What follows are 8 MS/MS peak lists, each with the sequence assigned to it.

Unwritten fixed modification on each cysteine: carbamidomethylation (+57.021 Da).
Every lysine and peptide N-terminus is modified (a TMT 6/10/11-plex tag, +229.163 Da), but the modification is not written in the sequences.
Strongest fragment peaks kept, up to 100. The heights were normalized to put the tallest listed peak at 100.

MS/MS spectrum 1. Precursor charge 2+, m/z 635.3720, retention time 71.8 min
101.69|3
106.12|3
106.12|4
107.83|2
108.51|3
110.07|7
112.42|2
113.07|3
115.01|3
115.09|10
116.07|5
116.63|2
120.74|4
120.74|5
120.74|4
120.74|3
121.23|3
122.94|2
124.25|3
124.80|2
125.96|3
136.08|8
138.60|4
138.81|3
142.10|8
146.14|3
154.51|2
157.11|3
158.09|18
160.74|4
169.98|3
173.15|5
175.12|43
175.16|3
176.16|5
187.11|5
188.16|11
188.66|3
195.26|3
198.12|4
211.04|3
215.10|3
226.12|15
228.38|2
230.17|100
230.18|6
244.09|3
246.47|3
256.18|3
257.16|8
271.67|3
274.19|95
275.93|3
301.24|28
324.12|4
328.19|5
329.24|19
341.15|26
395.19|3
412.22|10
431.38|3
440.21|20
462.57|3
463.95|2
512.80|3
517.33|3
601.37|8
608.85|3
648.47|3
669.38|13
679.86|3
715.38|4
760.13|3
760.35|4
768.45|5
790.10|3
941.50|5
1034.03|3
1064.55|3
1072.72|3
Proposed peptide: VPQDVIDVR 0.98
Molecular formula: C53[13C]4H97N14[15N]O17
Theoretical neutral mass: 1268.7291 Da
Share of listed intensity explained: 61%
Neutral mass: 1268.729 Da
Marked peaks:
* 175.12 = y1+
* 274.19 = y2+
* 601.37 = y5+
* 941.50 = y8+
* 329.24 = b1+
* 669.38 = b4+
* 768.45 = b5+
* 157.11 = y1-H2O+
* 158.09 = y1-NH3+
* 256.18 = y2-H2O+
* 257.16 = y2-NH3+
* 301.24 = a1+
* 328.19 = internal-DVI
* 341.15 = internal-PQD
* 440.21 = internal-PQDV
* 230.17 = intact tag

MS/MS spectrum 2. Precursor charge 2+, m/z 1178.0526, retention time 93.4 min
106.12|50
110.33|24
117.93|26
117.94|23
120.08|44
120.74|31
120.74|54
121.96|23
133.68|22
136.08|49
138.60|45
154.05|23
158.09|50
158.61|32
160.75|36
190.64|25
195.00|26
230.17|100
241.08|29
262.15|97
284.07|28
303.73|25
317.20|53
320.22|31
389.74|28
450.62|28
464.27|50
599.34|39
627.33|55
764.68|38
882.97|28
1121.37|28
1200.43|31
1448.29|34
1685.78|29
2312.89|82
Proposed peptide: SFYIIEQYFGNEEEDSR 0.90
Molecular formula: C103[13C]4H152N23[15N]O36
Theoretical neutral mass: 2354.0906 Da
Share of listed intensity explained: 38%
Neutral mass: 2354.091 Da
Marked peaks:
* 262.15 = y2+
* 317.20 = b1+
* 464.27 = b2+
* 627.33 = b3+
* 158.09 = y1-NH3+
* 599.34 = a3+
* 120.08 = imm(F)
* 136.08 = imm(Y)
* 230.17 = intact tag

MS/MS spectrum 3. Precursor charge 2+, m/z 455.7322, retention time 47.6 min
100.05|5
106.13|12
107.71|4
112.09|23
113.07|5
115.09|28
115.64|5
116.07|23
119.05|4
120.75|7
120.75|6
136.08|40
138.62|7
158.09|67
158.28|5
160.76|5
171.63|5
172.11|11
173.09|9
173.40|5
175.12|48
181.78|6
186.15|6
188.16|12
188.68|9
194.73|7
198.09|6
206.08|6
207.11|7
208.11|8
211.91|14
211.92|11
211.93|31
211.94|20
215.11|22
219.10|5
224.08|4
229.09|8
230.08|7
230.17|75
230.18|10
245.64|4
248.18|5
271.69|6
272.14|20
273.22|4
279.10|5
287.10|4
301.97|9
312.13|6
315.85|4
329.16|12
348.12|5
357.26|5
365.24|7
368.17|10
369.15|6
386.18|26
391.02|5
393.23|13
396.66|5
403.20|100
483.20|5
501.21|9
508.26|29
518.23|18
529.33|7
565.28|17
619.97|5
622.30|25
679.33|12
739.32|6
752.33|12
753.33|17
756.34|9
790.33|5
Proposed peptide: YDGGGGR 0.99
Molecular formula: C35[13C]4H60N11[15N]O13
Theoretical neutral mass: 909.4507 Da
Share of listed intensity explained: 56%
Neutral mass: 909.450 Da
Marked peaks:
* 175.12 = y1+
* 403.20 = y5+
* 518.23 = y6+
* 393.23 = b1+
* 508.26 = b2+
* 565.28 = b3+
* 622.30 = b4+
* 679.33 = b5+
* 158.09 = y1-NH3+
* 215.11 = y2-NH3+
* 272.14 = y3-NH3+
* 329.16 = y4-NH3+
* 386.18 = y5-NH3+
* 501.21 = y6-NH3+
* 365.24 = a1+
* 229.09 = internal-GGGG
* 230.08 = internal-DGG
* 287.10 = internal-DGGG
* 112.09 = imm(R-NH3)
* 136.08 = imm(Y)
* 230.17 = intact tag

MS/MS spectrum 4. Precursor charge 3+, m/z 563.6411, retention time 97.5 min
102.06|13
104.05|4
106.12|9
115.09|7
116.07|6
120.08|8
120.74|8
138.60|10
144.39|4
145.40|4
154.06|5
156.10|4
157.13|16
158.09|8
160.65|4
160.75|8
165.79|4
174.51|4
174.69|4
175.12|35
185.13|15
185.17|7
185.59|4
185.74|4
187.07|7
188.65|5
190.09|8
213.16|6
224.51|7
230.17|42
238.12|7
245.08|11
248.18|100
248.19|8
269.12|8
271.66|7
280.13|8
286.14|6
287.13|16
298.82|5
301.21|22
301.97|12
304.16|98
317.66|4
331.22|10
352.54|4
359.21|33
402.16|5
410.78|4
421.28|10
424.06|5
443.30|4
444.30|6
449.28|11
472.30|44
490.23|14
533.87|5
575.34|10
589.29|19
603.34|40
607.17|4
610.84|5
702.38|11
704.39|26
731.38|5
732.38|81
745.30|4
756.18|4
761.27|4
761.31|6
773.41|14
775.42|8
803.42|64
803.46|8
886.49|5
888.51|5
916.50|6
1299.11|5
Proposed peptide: ELMEAIAIVADER 0.99
Molecular formula: C70[13C]4H126N17[15N]O24S
Theoretical neutral mass: 1687.9018 Da
Share of listed intensity explained: 64%
Neutral mass: 1687.901 Da
Marked peaks:
* 175.12 = y1+
* 304.16 = y2+
* 490.23 = y4+
* 589.29 = y5+
* 702.38 = y6+
* 773.41 = y7+
* 886.49 = y8+
* 359.21 = b1+
* 472.30 = b2+
* 603.34 = b3+
* 732.38 = b4+
* 803.42 = b5+
* 916.50 = b6+
* 158.09 = y1-NH3+
* 287.13 = y2-NH3+
* 402.16 = y3-NH3+
* 331.22 = a1+
* 444.30 = a2+
* 575.34 = a3+
* 704.39 = a4+
* 775.42 = a5+
* 888.51 = a6+
* 157.13 = internal-AI-CO
* 185.13 = internal-AI
* 185.17 = internal-IV-CO
* 187.07 = internal-AD
* 213.16 = internal-IV
* 245.08 = internal-DE
* 286.14 = internal-VAD
* 102.06 = imm(E)
* 104.05 = imm(M)
* 230.17 = intact tag

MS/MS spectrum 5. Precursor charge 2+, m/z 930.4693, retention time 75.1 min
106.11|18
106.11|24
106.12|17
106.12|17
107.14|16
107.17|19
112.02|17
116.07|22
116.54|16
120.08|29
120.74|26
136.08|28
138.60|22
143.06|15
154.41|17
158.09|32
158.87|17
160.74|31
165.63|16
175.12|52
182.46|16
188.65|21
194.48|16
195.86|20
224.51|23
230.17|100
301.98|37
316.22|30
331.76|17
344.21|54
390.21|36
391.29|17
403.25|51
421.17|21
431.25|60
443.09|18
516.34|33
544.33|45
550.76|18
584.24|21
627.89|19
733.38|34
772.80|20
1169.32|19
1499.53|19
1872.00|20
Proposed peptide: NSIYFGTDLTESQR 0.90
Molecular formula: C78[13C]4H127N20[15N]O28
Theoretical neutral mass: 1858.9264 Da
Share of listed intensity explained: 49%
Neutral mass: 1858.924 Da
Marked peaks:
* 175.12 = y1+
* 390.21 = y3+
* 733.38 = y6+
* 344.21 = b1+
* 431.25 = b2+
* 544.33 = b3+
* 158.09 = y1-NH3+
* 316.22 = a1+
* 403.25 = a2+
* 516.34 = a3+
* 421.17 = internal-FGTD
* 120.08 = imm(F)
* 136.08 = imm(Y)
* 230.17 = intact tag

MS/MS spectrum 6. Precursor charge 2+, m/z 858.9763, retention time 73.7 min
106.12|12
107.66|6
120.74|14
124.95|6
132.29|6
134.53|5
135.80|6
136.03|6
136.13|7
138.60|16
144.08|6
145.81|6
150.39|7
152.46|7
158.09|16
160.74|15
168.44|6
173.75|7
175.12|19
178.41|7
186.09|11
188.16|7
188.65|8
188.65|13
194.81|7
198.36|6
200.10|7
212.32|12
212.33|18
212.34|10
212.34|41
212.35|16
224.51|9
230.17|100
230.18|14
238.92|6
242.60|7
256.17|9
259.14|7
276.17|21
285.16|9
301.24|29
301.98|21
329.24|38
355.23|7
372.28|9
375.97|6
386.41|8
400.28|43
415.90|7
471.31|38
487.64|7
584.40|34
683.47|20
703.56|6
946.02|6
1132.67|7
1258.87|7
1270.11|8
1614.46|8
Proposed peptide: VAALVANAQSSAETR 0.99
Molecular formula: C69[13C]4H126N21[15N]O25
Theoretical neutral mass: 1715.9369 Da
Share of listed intensity explained: 48%
Neutral mass: 1715.938 Da
Marked peaks:
* 175.12 = y1+
* 276.17 = y2+
* 329.24 = b1+
* 400.28 = b2+
* 471.31 = b3+
* 584.40 = b4+
* 683.47 = b5+
* 158.09 = y1-NH3+
* 259.14 = y2-NH3+
* 301.24 = a1+
* 372.28 = a2+
* 256.17 = internal-AAL
* 285.16 = internal-VAN
* 355.23 = internal-AALV
* 230.17 = intact tag

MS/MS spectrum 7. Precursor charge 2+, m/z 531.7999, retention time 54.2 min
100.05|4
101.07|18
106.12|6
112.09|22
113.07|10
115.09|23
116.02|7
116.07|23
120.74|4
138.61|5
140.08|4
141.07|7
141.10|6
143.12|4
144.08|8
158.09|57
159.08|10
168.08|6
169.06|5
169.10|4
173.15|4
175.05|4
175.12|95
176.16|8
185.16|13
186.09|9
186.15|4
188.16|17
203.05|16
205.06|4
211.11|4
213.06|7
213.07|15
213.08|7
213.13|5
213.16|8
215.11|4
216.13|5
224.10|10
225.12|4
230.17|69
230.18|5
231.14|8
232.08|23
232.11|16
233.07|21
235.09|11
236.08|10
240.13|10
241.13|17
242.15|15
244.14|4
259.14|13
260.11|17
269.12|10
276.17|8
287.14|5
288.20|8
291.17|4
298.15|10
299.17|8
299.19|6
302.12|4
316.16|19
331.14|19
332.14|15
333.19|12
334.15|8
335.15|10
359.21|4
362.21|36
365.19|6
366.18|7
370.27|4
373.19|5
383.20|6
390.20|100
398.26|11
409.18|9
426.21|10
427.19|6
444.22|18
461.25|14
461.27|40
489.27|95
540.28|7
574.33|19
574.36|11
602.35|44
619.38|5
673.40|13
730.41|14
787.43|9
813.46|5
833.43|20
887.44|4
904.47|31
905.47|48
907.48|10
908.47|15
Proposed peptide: CVIQGTR 0.99
Molecular formula: C41[13C]4H80N13[15N]O13S
Theoretical neutral mass: 1061.5855 Da
Share of listed intensity explained: 55%
Neutral mass: 1061.585 Da
Marked peaks:
* 175.12 = y1+
* 276.17 = y2+
* 333.19 = y3+
* 461.25 = y4+
* 574.33 = y5+
* 673.40 = y6+
* 390.20 = b1+
* 489.27 = b2+
* 602.35 = b3+
* 730.41 = b4+
* 787.43 = b5+
* 158.09 = y1-NH3+
* 259.14 = y2-NH3+
* 316.16 = y3-NH3+
* 444.22 = y4-NH3+
* 362.21 = a1+
* 461.27 = a2+
* 574.36 = a3+
* 141.07 = internal-GT-H2O
* 159.08 = internal-GT
* 185.16 = internal-VI-CO
* 186.09 = internal-QG
* 213.16 = internal-VI
* 242.15 = internal-IQ
* 269.12 = internal-QGT-H2O
* 287.14 = internal-QGT
* 299.17 = internal-IQG
* 101.07 = imm(Q)
* 112.09 = imm(R-NH3)
* 230.17 = intact tag

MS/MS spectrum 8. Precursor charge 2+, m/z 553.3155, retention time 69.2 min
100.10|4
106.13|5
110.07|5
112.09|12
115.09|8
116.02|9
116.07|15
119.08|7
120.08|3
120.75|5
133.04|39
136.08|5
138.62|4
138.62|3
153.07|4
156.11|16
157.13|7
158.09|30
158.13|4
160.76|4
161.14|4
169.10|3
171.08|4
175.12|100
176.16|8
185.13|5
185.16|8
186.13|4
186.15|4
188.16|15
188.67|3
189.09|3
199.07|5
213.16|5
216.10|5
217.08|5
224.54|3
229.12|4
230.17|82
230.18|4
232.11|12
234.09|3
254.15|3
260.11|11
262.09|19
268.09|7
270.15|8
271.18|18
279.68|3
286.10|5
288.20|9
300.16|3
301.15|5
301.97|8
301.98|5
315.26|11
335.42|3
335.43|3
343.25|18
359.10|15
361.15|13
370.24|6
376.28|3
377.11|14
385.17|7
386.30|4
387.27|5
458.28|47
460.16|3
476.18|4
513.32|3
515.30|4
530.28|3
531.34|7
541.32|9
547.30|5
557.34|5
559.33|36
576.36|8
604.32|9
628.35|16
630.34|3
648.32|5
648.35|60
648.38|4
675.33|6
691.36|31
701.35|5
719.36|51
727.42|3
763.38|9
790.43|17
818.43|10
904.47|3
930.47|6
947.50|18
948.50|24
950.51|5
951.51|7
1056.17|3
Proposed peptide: IDTCVLR 0.99
Molecular formula: C44[13C]4H85N12[15N]O14S
Theoretical neutral mass: 1104.6164 Da
Share of listed intensity explained: 60%
Neutral mass: 1104.616 Da
Marked peaks:
* 175.12 = y1+
* 288.20 = y2+
* 387.27 = y3+
* 547.30 = y4+
* 648.35 = y5+
* 763.38 = y6+
* 343.25 = b1+
* 458.28 = b2+
* 559.33 = b3+
* 719.36 = b4+
* 818.43 = b5+
* 158.09 = y1-NH3+
* 271.18 = y2-NH3+
* 370.24 = y3-NH3+
* 530.28 = y4-NH3+
* 630.34 = y5-H2O+
* 541.32 = b3-H2O+
* 701.35 = b4-H2O+
* 315.26 = a1+
* 531.34 = a3+
* 691.36 = a4+
* 790.43 = a5+
* 359.10 = internal-DTC-H2O
* 361.15 = internal-TCV
* 377.11 = internal-DTC
* 476.18 = internal-DTCV
* 112.09 = imm(R-NH3)
* 133.04 = imm(C(cam))
* 230.17 = intact tag

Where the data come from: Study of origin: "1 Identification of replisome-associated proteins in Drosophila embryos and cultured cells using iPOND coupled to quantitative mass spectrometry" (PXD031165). The sample was prepared from Drosophila melanogaster. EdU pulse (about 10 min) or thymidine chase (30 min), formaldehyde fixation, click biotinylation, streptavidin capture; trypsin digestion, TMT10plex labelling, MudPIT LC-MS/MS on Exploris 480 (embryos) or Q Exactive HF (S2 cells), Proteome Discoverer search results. The sample: material: whole embryos; time: 3-5 h after egg laying (post-MZT); extract: iPOND streptavidin pull-down of EdU-labelled nascent chromatin; multiplexed conditions: EdU pulse and thymidine chase replicates. Proteins were proteolysed with trypsin. MS2 fragmentation method: HCD.